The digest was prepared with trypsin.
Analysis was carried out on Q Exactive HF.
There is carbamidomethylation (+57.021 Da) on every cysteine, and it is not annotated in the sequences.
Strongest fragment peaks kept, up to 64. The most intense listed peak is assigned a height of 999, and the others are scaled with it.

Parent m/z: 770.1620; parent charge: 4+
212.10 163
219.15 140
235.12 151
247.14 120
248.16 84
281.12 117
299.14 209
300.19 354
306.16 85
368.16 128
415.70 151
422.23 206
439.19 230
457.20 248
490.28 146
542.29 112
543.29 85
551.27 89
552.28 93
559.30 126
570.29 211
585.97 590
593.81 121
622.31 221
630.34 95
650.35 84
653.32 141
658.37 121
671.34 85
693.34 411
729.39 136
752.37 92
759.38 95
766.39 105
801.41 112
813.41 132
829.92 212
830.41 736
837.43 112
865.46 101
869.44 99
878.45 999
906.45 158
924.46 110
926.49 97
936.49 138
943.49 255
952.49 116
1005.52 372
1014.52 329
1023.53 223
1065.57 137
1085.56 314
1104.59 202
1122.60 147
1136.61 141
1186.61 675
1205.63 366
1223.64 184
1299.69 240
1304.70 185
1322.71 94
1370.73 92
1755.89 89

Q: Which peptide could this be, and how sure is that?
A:
1) SIVFEAPHALASVPGGSSAITAALHAAESSTK (99%)

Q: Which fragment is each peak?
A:
mz,ion
212.10,int(PGG)
219.15,int(VF-CO)
235.12,int(PH)
247.14,int(VF)
248.16,y(2)
299.14,int(PGGS)
300.19,b(3)
306.16,int(APH)
415.70,y(8)++
422.23,y(4)
457.20,int(PGGSSA)
490.28,int(PHALA)
543.29,y(11)++
551.27,y(5)
585.97,y(19)+++
593.81,y(12)++
622.31,y(6)
650.35,y(13)++
693.34,y(7)
801.41,y(17)++
829.92,y(18)++
830.41,y(8)
869.44,y(19)-H2O++
878.45,y(19)++
943.49,y(9)
952.49,b(9)
1014.52,y(10)
1065.57,b(10)
1085.56,y(11)
1136.61,b(11)
1186.61,y(12)
1205.63,b(12)-H2O
1223.64,b(12)
1299.69,y(13)
1304.70,b(13)-H2O
1322.71,b(13)
1370.73,y(14)
1755.89,y(19)